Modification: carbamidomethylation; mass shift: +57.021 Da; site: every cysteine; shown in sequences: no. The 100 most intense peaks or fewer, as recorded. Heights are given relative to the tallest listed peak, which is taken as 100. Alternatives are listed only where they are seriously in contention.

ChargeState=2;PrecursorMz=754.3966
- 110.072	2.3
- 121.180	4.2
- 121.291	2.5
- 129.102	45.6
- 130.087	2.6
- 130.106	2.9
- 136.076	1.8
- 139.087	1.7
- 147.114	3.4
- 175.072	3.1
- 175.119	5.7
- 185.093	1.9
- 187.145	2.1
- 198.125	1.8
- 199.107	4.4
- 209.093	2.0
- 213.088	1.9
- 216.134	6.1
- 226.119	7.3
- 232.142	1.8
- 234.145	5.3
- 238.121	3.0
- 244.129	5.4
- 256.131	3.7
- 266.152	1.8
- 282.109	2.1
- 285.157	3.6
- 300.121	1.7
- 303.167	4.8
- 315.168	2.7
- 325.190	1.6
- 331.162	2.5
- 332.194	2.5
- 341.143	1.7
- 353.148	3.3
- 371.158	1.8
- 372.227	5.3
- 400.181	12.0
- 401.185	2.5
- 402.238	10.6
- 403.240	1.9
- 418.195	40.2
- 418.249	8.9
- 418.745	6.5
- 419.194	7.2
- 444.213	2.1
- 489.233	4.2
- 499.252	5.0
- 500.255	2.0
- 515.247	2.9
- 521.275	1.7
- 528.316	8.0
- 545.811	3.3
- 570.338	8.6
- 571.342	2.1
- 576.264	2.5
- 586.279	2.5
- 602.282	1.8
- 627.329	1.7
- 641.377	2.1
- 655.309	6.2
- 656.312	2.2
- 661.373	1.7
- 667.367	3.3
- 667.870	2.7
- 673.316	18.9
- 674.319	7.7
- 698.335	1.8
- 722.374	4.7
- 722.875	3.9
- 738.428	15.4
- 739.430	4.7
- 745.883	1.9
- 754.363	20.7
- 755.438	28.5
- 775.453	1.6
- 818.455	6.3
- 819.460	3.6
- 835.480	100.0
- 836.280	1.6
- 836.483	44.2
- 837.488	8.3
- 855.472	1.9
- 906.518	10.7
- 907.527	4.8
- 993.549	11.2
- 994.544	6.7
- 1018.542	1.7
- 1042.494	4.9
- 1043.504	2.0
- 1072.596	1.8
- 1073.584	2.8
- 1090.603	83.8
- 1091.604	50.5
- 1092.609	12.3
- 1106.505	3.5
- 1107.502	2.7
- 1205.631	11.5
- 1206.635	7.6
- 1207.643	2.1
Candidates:
1. SSKDPSAPPAPANLR [99%]
Chemical formula: C64H106N20O22
Monoisotopic mass: 1506.7791 Da
Precursor error: -0.3 ppm
Share of listed intensity explained: 71%
Cleavages seen: 10 of 14
From protein: Anosmin-1 (ANOS1, P23352)
Position in protein: 283-297
Observed mass: 1506.779 Da
Residues whose order the peaks leave open: P11-L14
Annotated peaks: 175.12 y1 | 570.34 y5 | 641.38 y6 | 738.43 y7 | 835.48 y8 | 418.25 y8(2+) | 906.52 y9 | 993.55 y10 | 1090.60 y11 | 545.81 y11(2+) | 1205.63 y12 | 667.37 y13(2+) | 175.07 b2 | 303.17 b3 | 418.20 b4 | 515.25 b5 | 602.28 b6 | 673.32 b7 | 818.46 y8-NH3 | 1072.60 y11-H2O | 1073.58 y11-NH3 | 285.16 b3-H2O | 400.18 b4-H2O | 655.31 b7-H2O | 745.88 prec-NH3(2+) | 185.09 internal-PS | 198.13 internal-SK-H2O | 213.09 internal-DP | 216.13 internal-SK | 238.12 internal-PSA-H2O | 244.13 internal-KD | 256.13 internal-PSA | 266.15 internal-APP | 282.11 internal-DPS-H2O | 300.12 internal-DPS | 331.16 internal-SKD | 371.16 internal-DPSA | 521.28 internal-PSAPPA | 401.19 b4-H2O 13C | 419.19 b4 13C | 571.34 y5 13C | 656.31 b7-H2O 13C | 667.87 y13(2+) 13C | 674.32 b7 13C | 739.43 y7 13C | 819.46 y8-NH3 13C | 836.48 y8 13C | 837.49 y8 13C2 | 907.53 y9 13C | 994.54 y10 13C | 1091.60 y11 13C | 1092.61 y11 13C2 | 1206.64 y12 13C | 1207.64 y12 13C2

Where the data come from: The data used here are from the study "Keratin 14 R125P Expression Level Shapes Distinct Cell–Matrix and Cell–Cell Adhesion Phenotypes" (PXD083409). Sampled organism(s): Homo sapiens. Sample details: material: integrin adhesion complexes from keratinocytes; time: 72 h culture; extract: DTBP-crosslinked integrin adhesion complex isolation, in-gel trypsin digestion. The protease here was trypsin. The peptides were measured on Q Exactive HF.